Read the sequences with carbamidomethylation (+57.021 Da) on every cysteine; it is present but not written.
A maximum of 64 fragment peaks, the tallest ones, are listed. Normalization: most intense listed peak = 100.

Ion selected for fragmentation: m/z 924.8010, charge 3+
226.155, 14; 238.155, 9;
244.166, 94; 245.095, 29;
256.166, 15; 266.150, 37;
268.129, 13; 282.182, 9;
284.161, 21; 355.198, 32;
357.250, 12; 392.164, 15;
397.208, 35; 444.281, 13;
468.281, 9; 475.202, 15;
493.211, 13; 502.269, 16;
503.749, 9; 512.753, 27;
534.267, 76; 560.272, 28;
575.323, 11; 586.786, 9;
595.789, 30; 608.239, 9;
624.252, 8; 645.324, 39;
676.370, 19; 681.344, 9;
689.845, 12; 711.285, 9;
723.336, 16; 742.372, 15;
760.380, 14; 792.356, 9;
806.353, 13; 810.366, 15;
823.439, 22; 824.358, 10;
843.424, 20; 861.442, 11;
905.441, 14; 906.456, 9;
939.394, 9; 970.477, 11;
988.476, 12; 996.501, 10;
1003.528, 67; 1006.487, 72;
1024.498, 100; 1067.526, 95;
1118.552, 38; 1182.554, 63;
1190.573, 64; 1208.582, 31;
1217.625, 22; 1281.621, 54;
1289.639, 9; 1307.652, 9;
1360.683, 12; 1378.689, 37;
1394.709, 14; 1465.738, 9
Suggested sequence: YPLADYSLTPSVAIVDPM[Oxidation]FTMSLPK
Assignment confidence: strong
Could also be: none
Modifications: oxidation on M18 | Monoisotopic mass: 2771.3802 Da | Precursor error: +0.4 ppm | Bonds covered: 17 of 24 | Observed mass: 2771.381 Da
Explained peaks: y2-H2O at 226.16, y2 at 244.17, internal PM[Oxidation] at 245.10, internal PSV-H2O at 266.15, internal PLA at 282.18, internal PSV at 284.16, internal PSVA at 355.20, y3 at 357.25, internal PM[Oxidation]F at 392.16, internal PLAD at 397.21, y4 at 444.28, internal PSVAI at 468.28, internal PM[Oxidation]FT at 493.21, y9-CH4SO 2+ at 502.27, y9 2+ at 534.27, b5 at 560.27, y5 at 575.32, internal PM[Oxidation]FTM at 624.25, y6 at 676.37, internal PM[Oxidation]FTMS at 711.29, b6 at 723.34, b7-H2O at 792.36, b7 at 810.37, y7 at 823.44, b8-H2O at 905.44, y8 at 970.48, a9 at 996.50, y9-CH4SO at 1003.53, b9-H2O at 1006.49, b9 at 1024.50, y9 at 1067.53, y10-CH4SO at 1118.55, y10 at 1182.55, b11-H2O at 1190.57, b11 at 1208.58, y11-CH4SO at 1217.63, y11 at 1281.62, b12-H2O at 1289.64, b12 at 1307.65, b13-H2O at 1360.68, b13 at 1378.69, y12 at 1394.71, y13 at 1465.74

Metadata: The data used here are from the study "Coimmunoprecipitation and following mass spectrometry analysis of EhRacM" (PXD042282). Sample source (organism): Entamoeba histolytica HM-1:IMSS. Conditions of this sample: strain: HM-1:IMSS; material: trophozoites; genotype: empty vector (pEhEx-HA mock); treatment: DSP crosslinking; medium: BIS medium; extract: anti-HA co-immunoprecipitation eluate. Digestion protease: trypsin. The experiment used Orbitrap Fusion Lumos as its mass spectrometer.